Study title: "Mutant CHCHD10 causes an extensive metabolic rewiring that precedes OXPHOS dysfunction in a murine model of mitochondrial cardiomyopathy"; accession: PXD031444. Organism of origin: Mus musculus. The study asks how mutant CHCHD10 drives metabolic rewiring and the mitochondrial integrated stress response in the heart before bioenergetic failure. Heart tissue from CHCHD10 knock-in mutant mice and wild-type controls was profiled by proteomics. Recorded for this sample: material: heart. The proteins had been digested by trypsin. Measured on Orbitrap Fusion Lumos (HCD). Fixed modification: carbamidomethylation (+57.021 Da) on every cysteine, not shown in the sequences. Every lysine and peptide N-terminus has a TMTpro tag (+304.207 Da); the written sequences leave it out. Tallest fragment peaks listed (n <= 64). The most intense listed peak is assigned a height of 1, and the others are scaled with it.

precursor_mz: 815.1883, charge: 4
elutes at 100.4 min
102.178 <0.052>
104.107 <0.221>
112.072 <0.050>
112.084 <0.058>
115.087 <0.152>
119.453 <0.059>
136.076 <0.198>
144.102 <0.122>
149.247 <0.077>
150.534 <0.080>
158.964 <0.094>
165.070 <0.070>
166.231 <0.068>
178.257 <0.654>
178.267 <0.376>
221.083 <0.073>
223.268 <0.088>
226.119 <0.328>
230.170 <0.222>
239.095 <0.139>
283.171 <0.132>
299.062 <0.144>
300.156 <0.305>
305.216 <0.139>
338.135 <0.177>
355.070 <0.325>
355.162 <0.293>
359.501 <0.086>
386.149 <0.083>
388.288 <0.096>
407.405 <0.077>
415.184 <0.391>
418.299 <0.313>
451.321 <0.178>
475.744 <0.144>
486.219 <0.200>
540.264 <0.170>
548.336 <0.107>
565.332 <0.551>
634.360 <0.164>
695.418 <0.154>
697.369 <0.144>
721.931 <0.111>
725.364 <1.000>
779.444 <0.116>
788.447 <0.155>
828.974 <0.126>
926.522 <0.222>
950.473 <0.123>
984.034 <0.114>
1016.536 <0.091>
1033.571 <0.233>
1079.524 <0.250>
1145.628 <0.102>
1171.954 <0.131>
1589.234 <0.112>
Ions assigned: 136.08 (Imm-Y), 300.16 (internal IAD), 305.22 (whole tag), 355.16 (internal PQE), 386.15 (internal CPQ), 418.30 (b1), 565.33 (b2), 695.42 (y6^2), 697.37 (a3), 725.36 (b3), 779.44 (y8-H2O^2), 788.45 (y8^2), 926.52 (y10^2), 950.47 (b5), 984.03 (y11^2), 1033.57 (y12^2), 1079.52 (b6), 1145.63 (y14-H2O^2)
Top candidate: LM(+15.99)CPQEIVDYIADKKDVYE (almost certain)
Formula: C127[13C]21H236N26[15N]6O44S2 | Calculated monoisotopic mass: 3256.7181 Da | Precursor mass error: +1.8 ppm | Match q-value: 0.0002 | Protein match: Acyl carrier protein, mitochondrial (Ndufab1, Q9CR21) | Taxon: Mus musculus | Precursor neutral mass: 3256.724 Da